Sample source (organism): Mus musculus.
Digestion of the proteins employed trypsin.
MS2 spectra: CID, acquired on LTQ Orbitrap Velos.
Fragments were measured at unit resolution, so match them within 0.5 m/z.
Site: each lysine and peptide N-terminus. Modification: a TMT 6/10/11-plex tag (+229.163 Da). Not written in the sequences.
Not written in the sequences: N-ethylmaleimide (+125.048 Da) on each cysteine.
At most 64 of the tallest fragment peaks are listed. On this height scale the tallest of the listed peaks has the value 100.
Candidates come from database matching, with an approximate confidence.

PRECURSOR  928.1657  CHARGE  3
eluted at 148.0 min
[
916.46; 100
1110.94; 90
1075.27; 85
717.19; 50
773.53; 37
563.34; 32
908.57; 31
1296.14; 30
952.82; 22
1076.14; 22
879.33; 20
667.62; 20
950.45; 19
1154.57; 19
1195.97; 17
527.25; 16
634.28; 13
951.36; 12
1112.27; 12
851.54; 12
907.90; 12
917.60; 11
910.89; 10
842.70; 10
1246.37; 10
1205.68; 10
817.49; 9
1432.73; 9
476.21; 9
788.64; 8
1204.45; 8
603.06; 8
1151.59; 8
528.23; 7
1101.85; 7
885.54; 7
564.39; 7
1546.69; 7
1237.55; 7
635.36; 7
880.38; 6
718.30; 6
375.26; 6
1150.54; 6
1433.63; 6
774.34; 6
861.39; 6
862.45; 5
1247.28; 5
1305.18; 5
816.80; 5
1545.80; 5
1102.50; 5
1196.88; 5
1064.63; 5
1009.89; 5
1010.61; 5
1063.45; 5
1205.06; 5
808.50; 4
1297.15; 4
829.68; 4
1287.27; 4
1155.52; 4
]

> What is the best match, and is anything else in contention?
AFWNITEIEVLSSLANMASTTVR (prob. 99%)

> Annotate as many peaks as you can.
1110.94 [b18 2+], 1075.27 [y20 2+ or b17 2+], 773.53 [b11 2+], 563.34 [y5], 1296.14 [b22-H2O 2+ or b22-NH3 2+], 879.33 [y8], 950.45 [y9], 1154.57 [b19 2+], 634.28 [y6 or b3], 951.36 [y9 iso1], 851.54 [b13-H2O 2+], 907.90 [b14-H2O 2+], 910.89 [y17 2+], 1246.37 [b21-H2O 2+], 1432.73 [b10], 476.21 [y4], 1204.45 [b20 2+ or b8], 564.39 [y5 iso1], 1237.55 [y12], 880.38 [y8 iso1], 375.26 [y3], 1150.54 [y11], 1433.63 [b10 iso1], 816.80 [b12 2+], 1545.80 [b11], 1063.45 [y10]

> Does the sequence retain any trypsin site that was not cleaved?
No site was missed.